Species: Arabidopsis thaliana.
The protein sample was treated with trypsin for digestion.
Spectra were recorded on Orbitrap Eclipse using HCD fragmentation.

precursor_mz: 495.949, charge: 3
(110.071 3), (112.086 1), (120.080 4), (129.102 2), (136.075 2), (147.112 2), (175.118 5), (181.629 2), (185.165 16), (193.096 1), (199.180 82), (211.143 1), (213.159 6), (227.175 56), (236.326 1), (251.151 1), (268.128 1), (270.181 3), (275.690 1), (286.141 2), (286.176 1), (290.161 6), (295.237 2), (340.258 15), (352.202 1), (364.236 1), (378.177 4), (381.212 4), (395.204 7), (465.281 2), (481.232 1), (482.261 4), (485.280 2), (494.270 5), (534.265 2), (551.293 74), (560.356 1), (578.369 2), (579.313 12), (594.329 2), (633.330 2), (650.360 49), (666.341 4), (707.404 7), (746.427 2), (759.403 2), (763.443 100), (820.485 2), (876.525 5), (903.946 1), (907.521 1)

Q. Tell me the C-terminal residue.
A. Lysine [K].

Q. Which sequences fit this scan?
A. LIHTLELSPTSFK
Posterior probability: 0.99

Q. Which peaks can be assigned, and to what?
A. 110.071 (immonium H), 120.080 (immonium F), 129.102 (y1-H2O), 147.112 (y1), 199.180 (a2), 227.175 (b2), 268.128 (int. SPT-H2O), 286.141 (int. SPT), 290.161 (y5²⁺), 364.236 (b3), 381.212 (y3), 465.281 (b4), 482.261 (y4), 560.356 (b5-H2O), 578.369 (b5), 579.313 (y5), 666.341 (y6), 707.404 (b6), 820.485 (b7), 907.521 (b8)
Likely co-fragmented peptide: LILVGVGYR [z=2] - 175.118 (y1), 340.258 (b3), 395.204 (y3), 494.270 (y4), 551.293 (y5), 650.360 (y6), 763.443 (y7), 876.525 (y8)